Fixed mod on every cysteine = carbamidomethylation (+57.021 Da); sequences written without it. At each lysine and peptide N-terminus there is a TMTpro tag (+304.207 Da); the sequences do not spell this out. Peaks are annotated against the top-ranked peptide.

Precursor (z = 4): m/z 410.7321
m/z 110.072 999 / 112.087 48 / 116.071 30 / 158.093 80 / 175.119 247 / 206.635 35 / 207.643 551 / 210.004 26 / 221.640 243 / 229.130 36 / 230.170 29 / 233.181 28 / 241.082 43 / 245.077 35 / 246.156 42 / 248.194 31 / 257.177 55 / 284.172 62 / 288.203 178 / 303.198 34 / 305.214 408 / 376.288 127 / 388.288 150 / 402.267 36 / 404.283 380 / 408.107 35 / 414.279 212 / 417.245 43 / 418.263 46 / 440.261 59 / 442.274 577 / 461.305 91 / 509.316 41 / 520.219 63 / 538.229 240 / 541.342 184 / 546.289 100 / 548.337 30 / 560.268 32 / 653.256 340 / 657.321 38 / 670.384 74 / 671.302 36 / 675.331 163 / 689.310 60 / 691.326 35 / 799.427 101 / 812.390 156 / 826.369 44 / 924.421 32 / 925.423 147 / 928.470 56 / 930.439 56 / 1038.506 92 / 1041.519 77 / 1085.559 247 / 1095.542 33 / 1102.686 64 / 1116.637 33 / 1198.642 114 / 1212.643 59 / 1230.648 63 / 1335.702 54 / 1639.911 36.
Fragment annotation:
175.12 → y1
246.16 → y2
538.23 → y4
653.26 → y5
1085.56 → y6
1198.64 → y7
442.27 → b1
221.64 → b1 2+
1102.69 → b4
158.09 → y1-NH3
229.13 → y2-NH3
520.22 → y4-H2O
414.28 → a1
1639.91 → p
245.08 → internal DE
408.11 → internal DEM[+31.9898]
548.34 → internal KD
110.07 → H immonium
112.09 → R-NH3 immonium
305.21 → cleaved tag
Best match: HLKDEM[+31.9898]AR, fairly confident, 90%
Mods: dioxidation on M6
Monoisotopic mass: 1638.9009 Da
Error: -1.0 ppm
Intensity explained: 52%
Cleavages seen: 6 of 7
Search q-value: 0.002
Source protein: Desmin (DES, A0A9F2KTA2)
Residues: 365-372
Taxon: Python bivittatus
Neutral mass: 1638.899 Da

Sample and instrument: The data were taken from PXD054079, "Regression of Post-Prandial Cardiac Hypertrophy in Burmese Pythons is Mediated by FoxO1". Sample species: Python bivittatus. Conditions of this sample: material: heart ventricle tissue; mixed: pooled feeding timepoints (TMT multiplex). Proteins were cut into peptides with trypsin. MS/MS acquired on Q Exactive HF-X. Fragments with a clear isotope pattern were recalculated as singly charged ions.